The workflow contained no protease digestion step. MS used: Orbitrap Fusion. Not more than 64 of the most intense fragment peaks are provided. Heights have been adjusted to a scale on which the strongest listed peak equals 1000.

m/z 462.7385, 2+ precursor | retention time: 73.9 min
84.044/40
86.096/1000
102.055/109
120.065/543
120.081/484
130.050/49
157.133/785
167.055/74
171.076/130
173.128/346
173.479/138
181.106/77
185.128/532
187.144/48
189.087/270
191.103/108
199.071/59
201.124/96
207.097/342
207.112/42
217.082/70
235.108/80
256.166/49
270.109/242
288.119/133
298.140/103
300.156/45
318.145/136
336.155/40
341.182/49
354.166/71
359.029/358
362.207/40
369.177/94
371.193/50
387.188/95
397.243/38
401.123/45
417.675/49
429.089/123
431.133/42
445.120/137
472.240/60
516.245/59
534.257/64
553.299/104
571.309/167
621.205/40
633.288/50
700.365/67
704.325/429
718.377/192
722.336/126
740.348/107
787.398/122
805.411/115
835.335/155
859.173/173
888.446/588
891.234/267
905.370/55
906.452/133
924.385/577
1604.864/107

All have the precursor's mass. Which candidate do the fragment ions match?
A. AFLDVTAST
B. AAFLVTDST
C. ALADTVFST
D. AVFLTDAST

Choice C, ALADTVFST. The matched b and y ions number 4 for A, 4 for B, 11 for C and 4 for D.

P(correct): 99%
Peak identities: {"imm. L/I": 86.096, "y1-H2O": 102.055, "y1": 120.065, "imm. F": 120.081, "a2": 157.133, "internal-TV-CO": 173.128, "b2": 185.128, "y2-H2O": 189.087, "internal-DT-H2O": 199.071, "internal-TV": 201.124, "y2": 207.097, "internal-FS-CO": 207.112, "internal-DT": 217.082, "internal-FS": 235.108, "b3": 256.166, "internal-ADT-H2O": 270.109, "internal-ADT": 288.119, "internal-LAD": 300.156, "y3-H2O": 336.155, "y3": 354.166, "b4": 371.193, "internal-ADTV": 387.188, "b5": 472.240, "b6-H2O": 553.299, "b6": 571.309, "b7-H2O": 700.365, "b7": 718.377, "y7-H2O": 722.336, "y7": 740.348, "b8-H2O": 787.398, "b8": 805.411}